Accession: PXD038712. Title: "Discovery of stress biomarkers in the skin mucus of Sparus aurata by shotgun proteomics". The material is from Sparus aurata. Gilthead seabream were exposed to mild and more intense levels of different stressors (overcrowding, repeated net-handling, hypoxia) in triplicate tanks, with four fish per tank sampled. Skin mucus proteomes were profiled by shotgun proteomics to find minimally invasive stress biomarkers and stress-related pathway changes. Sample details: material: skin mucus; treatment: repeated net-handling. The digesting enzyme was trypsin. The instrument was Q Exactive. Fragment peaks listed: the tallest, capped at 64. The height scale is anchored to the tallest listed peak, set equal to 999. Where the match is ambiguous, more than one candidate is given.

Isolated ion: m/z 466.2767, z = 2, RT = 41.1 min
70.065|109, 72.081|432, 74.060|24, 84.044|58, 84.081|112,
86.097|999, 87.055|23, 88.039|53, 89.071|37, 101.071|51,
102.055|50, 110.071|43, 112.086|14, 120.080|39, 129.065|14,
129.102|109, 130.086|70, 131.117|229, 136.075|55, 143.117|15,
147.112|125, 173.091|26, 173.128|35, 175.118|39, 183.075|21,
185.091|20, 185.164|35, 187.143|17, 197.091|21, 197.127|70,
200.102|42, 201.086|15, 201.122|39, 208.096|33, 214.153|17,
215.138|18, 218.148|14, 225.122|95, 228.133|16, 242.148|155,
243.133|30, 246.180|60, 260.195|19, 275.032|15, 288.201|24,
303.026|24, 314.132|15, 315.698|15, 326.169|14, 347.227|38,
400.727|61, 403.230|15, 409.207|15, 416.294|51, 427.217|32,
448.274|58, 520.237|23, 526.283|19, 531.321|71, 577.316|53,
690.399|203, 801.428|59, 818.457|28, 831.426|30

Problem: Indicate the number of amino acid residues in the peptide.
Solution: 8 residues long.

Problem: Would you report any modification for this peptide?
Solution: No, nothing to report.

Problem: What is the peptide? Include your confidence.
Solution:
* LQLETTVK [99%]

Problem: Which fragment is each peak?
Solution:
- 72.081: imm. V
- 74.060: imm. T
- 84.044: imm. E-18
- 84.081: imm. K-17
- 86.097: imm. L/I
- 101.071: imm. Q
- 102.055: imm. E
- 129.102: y(1)-18
- 130.086: y(1)-17
- 147.112: y(1)
- 173.128: int TV-28
- 201.122: int TV
- 214.153: a(2)
- 215.138: int LE-28
- 225.122: b(2)-17
- 242.148: b(2)
- 243.133: int LE
- 246.180: y(2)
- 347.227: y(3)
- 400.727: y(7)-18^2+
- 448.274: y(4)
- 577.316: y(5)
- 690.399: y(6)
- 801.428: y(7)-17
- 818.457: y(7)

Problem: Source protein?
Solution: Plectin b (LOC115567390, A0A671WSJ2), residues 1513 to 1520.